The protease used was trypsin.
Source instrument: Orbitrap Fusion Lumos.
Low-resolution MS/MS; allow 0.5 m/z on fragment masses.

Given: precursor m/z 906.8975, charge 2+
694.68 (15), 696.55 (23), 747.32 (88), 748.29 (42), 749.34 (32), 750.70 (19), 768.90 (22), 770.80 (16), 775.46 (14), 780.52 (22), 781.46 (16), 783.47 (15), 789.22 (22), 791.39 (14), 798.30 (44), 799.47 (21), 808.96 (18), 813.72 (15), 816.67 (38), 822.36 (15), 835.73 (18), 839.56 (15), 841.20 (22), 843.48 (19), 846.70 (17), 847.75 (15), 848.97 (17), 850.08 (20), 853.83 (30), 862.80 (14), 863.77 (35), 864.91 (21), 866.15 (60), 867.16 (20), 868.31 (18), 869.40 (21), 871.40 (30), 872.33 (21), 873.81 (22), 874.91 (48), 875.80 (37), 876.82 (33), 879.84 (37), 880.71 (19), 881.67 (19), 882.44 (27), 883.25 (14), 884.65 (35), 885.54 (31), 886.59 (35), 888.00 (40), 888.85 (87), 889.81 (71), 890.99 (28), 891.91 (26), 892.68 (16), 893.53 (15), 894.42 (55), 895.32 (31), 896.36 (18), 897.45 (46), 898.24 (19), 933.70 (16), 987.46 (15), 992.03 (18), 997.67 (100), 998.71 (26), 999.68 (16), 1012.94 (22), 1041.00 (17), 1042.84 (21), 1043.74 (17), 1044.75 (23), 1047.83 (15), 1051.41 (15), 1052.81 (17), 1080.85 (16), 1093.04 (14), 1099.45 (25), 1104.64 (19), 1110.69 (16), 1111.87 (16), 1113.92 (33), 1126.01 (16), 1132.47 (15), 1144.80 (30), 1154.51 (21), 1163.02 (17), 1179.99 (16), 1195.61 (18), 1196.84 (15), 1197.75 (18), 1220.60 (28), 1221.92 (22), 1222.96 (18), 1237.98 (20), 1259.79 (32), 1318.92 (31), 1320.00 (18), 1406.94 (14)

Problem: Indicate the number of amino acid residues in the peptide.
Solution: 16 amino acid residues.

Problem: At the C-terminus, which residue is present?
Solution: Lysine, written K.

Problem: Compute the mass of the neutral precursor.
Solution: Applying (m/z − 1.00728) × 2 yields 1811.780 Da.

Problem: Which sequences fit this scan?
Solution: FATSFDM[+15.9949]PGFDVTSM[+15.9949]K (almost certain)

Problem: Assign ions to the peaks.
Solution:
y6: 696.55
y7 +F: 843.48
y9 +PG: 997.67
y10 +M[+15.9949]: 1144.80
y11 +D: 1259.79
y12 +F: 1406.94
y14^2 +TS: 798.30
b7: 816.67
y9 isotope: 998.71